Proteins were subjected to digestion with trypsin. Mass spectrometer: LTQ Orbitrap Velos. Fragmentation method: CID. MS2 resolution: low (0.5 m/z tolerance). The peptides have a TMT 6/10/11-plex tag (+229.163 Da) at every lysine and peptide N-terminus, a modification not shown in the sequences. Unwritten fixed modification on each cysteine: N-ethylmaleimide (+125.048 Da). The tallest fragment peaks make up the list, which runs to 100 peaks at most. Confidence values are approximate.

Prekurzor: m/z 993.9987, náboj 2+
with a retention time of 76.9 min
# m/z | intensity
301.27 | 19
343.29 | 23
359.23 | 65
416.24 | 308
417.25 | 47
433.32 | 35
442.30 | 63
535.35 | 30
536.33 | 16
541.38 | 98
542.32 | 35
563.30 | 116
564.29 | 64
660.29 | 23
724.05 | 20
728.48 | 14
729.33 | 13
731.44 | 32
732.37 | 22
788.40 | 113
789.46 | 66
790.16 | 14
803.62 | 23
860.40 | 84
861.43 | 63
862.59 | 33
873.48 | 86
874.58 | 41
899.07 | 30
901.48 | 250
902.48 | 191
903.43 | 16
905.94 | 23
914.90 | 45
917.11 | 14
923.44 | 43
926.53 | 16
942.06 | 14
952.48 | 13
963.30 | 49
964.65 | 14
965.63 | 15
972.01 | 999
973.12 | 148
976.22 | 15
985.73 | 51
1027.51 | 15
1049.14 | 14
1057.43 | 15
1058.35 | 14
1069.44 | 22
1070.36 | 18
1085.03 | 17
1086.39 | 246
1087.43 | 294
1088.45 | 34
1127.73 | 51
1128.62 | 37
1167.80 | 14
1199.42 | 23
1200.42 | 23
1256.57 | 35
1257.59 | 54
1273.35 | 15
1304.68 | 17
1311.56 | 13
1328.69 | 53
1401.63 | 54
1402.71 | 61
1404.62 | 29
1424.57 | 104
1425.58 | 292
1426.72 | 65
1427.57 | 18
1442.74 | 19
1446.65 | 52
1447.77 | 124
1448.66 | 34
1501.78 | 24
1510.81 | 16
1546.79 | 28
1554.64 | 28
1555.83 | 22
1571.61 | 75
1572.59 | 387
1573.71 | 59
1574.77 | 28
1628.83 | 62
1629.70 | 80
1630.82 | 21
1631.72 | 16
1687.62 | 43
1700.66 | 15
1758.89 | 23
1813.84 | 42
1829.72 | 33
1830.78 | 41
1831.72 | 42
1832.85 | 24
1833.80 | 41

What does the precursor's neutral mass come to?
1985.983 Da, found by subtracting 1.00728 from the m/z and multiplying the difference by 2.

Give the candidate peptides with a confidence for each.
ADFPAGIPECGTDALR [almost certain, 99%]

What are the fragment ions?
359.23 = y3, 860.40 = y7, 1086.39 = y9, 1256.57 = y11, 1424.57 = y13, 416.24 = b2, 563.30 = b3, 660.29 = b4, 731.44 = b5, 788.40 = b6, 901.48 = b7, 1127.73 = b9, 1628.83 = b13, 1069.44 = y9-NH3, 1554.64 = y14-NH3, 535.35 = a3, 873.48 = a7, 417.25 = b2 iso1, 789.46 = b6 iso1, 1070.36 = y9-NH3 iso1, 1128.62 = b9 iso1, 1555.83 = y14-NH3 iso1

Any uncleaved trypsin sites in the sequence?
Missed cleavages: none.